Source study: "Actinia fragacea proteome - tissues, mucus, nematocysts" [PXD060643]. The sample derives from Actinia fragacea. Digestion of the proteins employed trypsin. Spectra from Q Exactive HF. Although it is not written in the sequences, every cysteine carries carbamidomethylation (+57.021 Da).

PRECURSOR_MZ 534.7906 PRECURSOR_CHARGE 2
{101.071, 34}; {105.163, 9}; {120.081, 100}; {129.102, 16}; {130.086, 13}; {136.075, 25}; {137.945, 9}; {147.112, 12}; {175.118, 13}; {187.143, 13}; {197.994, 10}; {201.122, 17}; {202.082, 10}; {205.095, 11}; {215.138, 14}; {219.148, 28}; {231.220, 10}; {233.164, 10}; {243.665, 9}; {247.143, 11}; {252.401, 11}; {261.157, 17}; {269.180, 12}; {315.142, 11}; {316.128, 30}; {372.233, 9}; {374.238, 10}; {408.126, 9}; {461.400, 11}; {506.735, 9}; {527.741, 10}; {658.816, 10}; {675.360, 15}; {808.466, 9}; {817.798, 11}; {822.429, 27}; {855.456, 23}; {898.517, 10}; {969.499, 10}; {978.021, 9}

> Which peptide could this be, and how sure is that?
VFFDVSIGGK (99%)

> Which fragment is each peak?
120.08 is imm F, 129.10 is y1-H2O+, 130.09 is y1-NH3+, 147.11 is y1+, 219.15 is a2+, 247.14 is b2+, 261.16 is y3+, 374.24 is y4+, 675.36 is y7+, 822.43 is y8+, 969.50 is y9+